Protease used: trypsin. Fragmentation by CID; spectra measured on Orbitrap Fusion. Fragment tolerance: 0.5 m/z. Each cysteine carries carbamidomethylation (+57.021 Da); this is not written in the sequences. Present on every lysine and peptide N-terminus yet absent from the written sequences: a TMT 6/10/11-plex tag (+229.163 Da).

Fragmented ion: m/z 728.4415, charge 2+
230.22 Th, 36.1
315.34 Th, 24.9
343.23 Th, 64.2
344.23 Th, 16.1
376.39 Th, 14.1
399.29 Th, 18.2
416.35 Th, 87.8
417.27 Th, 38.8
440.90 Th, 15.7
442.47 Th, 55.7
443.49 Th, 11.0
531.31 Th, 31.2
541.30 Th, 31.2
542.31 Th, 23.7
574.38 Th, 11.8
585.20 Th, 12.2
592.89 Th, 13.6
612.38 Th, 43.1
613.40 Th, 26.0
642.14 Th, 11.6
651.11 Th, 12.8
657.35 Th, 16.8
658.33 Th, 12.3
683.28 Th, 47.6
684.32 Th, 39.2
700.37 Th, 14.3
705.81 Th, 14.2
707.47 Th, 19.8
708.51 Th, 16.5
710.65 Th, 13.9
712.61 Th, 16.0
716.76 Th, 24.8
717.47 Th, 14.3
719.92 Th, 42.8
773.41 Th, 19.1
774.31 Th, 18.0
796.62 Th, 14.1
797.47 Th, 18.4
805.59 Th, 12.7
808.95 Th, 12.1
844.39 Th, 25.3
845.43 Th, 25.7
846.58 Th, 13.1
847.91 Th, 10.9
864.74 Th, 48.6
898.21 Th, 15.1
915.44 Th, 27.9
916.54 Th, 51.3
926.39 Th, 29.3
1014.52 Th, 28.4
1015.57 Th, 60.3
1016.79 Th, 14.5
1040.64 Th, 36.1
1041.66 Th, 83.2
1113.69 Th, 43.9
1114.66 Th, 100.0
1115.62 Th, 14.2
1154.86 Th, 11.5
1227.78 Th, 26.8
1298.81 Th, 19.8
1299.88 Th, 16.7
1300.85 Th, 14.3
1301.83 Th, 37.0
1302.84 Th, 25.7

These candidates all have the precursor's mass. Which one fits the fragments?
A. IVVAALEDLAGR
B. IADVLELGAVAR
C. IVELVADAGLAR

Answer A: IVVAALEDLAGR.

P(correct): 0.99
Annotation: 416.35 is y4; 343.23 is b1; 442.47 is b2; 1113.69 is y11; 612.38 is b4; 1040.64 is b8; 531.31 is y5; 541.30 is b3; 1014.52 is y10; 915.44 is y9; 844.39 is y8; 315.34 is a1; 773.41 is y7; 796.62 is b6; 443.49 is b2 isotope